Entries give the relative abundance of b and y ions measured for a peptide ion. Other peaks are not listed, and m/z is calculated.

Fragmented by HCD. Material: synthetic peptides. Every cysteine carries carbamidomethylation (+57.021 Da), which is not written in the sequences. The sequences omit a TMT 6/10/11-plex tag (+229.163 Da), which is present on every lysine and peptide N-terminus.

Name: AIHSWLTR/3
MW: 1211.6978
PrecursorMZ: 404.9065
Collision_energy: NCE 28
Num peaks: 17
175.119 11 y1
276.179 54 b3 2+
288.169 2 y4 2+
301.207 22 b1
319.695 24 b4 2+
331.685 3 y5 2+
389.251 50 y3
400.214 7 y6 2+
412.734 6 b5 2+
414.291 100 b2
469.276 2 b6 2+
519.800 2 b7 2+
551.350 15 b3
575.330 41 y4
638.382 8 b4
662.362 69 y5
799.421 2 y6

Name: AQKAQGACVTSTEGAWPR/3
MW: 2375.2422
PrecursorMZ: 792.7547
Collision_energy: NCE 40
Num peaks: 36
175.119 44 y1
272.172 69 y2
301.207 51 b1
393.766 39 b3 2+
429.266 53 b2
458.251 19 y3
493.313 56 b5 2+
521.824 60 b6 2+
557.343 62 b7 2+
586.310 100 y5
637.358 98 b8 2+
686.892 36 b9 2+
715.352 18 y6
737.416 27 b10 2+
780.932 12 b11 2+
786.524 14 b3
816.400 26 y7
857.561 12 b4
895.977 11 b13 2+
903.432 47 y8
924.488 19 b14 2+
960.006 6 b15 2+
974.499 8 y16 2+
985.620 10 b5
1004.480 66 y9
1038.528 7 y17 2+
1042.641 7 b6
1101.573 11 b17 2+
1103.548 33 y10
1113.678 10 b7
1263.579 26 y11
1273.709 7 b8
1334.616 10 y12
1391.637 27 y13
1519.696 11 y14
1590.733 14 y15

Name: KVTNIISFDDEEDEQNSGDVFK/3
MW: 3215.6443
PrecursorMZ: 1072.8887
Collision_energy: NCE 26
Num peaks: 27
376.276 83 y1
451.297 17 b4 2+
507.839 50 b5 2+
523.344 83 y2
564.381 100 b6 2+
607.897 67 b7 2+
622.413 67 y3
681.431 17 b8 2+
737.440 33 y4
738.945 67 b9 2+
794.461 83 y5
796.458 83 b10 2+
860.980 67 b11 2+
881.493 83 y6
925.501 83 b12 2+
983.014 100 b13 2+
995.536 67 y7
1047.536 100 b14 2+
1111.565 100 b15 2+
1123.594 33 y8
1127.755 33 b6
1168.587 67 b16 2+
1212.103 33 b17 2+
1252.637 17 y9
1298.127 33 b19 2+
1347.661 33 b20 2+
1421.195 17 b21 2+

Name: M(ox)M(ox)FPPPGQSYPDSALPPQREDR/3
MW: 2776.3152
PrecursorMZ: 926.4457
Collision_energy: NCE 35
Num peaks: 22
175.119 68 y1
290.146 21 y2
377.206 14 b1
449.230 41 y7 2+
505.773 6 y8 2+
524.241 7 b2
541.291 4 y9 2+
584.807 100 y10 2+
671.309 25 b3
690.847 19 y12 2+
768.362 4 b4
772.379 8 y13 2+
800.401 4 y6
815.895 6 y14 2+
897.454 18 y7
908.435 5 y16 2+
956.961 16 y17 2+
1005.487 21 y18 2+
1054.014 45 y19 2+
1127.548 9 y20 2+
1168.607 18 y10
1380.687 6 y12

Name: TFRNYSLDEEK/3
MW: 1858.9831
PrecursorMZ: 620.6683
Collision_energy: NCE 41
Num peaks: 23
317.697 29 b3 2+
331.218 24 b1
374.719 16 b4 2+
376.276 84 y1
456.250 9 b5 2+
478.286 22 b2
499.766 21 b6 2+
505.318 52 y2
556.309 7 b7 2+
613.822 100 b8 2+
634.361 80 y3
678.343 14 b9 2+
742.865 9 b10 2+
748.430 7 b4
749.388 63 y4
765.393 7 y10 2+
862.472 27 y5
949.504 24 y6
998.526 10 b6
1111.610 4 b7
1112.567 11 y7
1226.637 28 b8
1355.679 7 b9

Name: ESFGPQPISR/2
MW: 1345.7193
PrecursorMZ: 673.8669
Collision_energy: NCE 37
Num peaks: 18
175.119 37 y1
262.151 10 y2
359.213 42 b1
375.235 2 y3
446.245 31 b2
472.288 27 y4
593.313 35 b3
600.346 2 y5
650.335 100 b4
697.399 16 y6
747.387 6 b5
754.421 29 y7
875.446 86 b6
901.489 21 y8
972.499 3 b7
988.521 55 y9
1085.583 6 b8
1172.615 15 b9

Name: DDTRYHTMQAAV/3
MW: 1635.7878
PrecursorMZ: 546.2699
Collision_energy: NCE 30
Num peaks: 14
118.086 21 y1
189.123 18 y2
260.160 2 y3
345.197 2 b1
359.190 1 b4 2+
460.224 100 b2
509.251 10 b6 2+
538.769 1 y9 2+
559.775 11 b7 2+
589.293 2 y10 2+
625.295 43 b8 2+
689.325 68 b9 2+
724.843 64 b10 2+
760.362 33 b11 2+

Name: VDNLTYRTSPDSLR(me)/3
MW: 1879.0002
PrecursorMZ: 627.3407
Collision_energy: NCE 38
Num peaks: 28
189.135 88 y1
301.169 9 y5 2+
302.219 4 y2
329.239 12 b1
344.685 2 y6 2+
389.251 100 y3
444.266 52 b2
473.259 3 y8 2+
504.278 6 y4
546.306 15 b7 2+
554.791 6 y9 2+
558.308 53 b3
596.830 4 b8 2+
601.330 31 y5
605.315 5 y10 2+
640.346 8 b9 2+
661.857 4 y11 2+
671.393 28 b4
688.362 25 y6
688.872 2 b10 2+
718.878 53 y12 2+
746.386 96 b11 2+
772.440 24 b5
776.392 23 y13 2+
789.410 37 y7
789.902 39 b12 2+
846.444 12 b13 2+
935.504 6 b6

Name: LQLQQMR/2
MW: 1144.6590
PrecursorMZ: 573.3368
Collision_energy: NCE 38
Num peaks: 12
175.119 97 y1
306.159 14 y2
343.254 57 b1
434.218 10 y3
471.313 100 b2
562.277 17 y4
584.397 68 b3
675.361 22 y5
712.456 59 b4
803.419 45 y6
840.514 40 b5
971.555 16 b6